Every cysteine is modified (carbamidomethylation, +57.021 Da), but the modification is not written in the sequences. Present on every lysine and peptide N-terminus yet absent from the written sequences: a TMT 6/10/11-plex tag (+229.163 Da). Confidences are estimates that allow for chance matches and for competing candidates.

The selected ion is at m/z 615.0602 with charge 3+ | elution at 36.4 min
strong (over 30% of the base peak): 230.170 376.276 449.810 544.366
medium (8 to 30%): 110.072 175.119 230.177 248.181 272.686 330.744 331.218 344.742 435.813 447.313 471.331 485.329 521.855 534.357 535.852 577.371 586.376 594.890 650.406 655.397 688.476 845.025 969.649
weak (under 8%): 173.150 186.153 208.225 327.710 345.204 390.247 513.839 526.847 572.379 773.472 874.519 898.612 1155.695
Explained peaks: y1 (376.28) | y2 (447.31) | y3 (544.37) | y3^2 (272.69) | y5 (773.47) | y6 (874.52) | y9 (1155.70) | b1 (331.22) | b2 (688.48) | b2^2 (344.74) | b4 (898.61) | b4^2 (449.81) | b5 (969.65) | b5^2 (485.33) | b6^2 (535.85) | b7^2 (586.38) | b8^2 (650.41) | y4-NH3 (655.40) | b6-H2O^2 (526.85) | b7-H2O^2 (577.37) | tag ion (230.17)
Interpretation: TKPLATTQPAK (99%)
Mods: only the fixed ones | Formula: C75[13C]12H150N17[15N]3O22 | Theoretical neutral mass: 1842.1547 Da | Mass error: +2.2 ppm | Explained intensity: 71% | Protein: Microtubule-associated protein 4 (MAP4, P27816) | Precursor neutral mass: 1842.159 Da | Order not fixed by the main ion series: P3-L4

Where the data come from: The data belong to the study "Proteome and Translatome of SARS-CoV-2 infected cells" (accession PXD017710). The analysed material came from Homo sapiens. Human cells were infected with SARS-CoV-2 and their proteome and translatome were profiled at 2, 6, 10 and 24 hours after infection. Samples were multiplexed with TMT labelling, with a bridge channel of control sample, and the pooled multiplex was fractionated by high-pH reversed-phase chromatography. Experimental condition: run type: fraction series; material: cells; fraction: 8. The digestion used trypsin. Spectra were acquired by HCD fragmentation; the instrument was Q Exactive HF.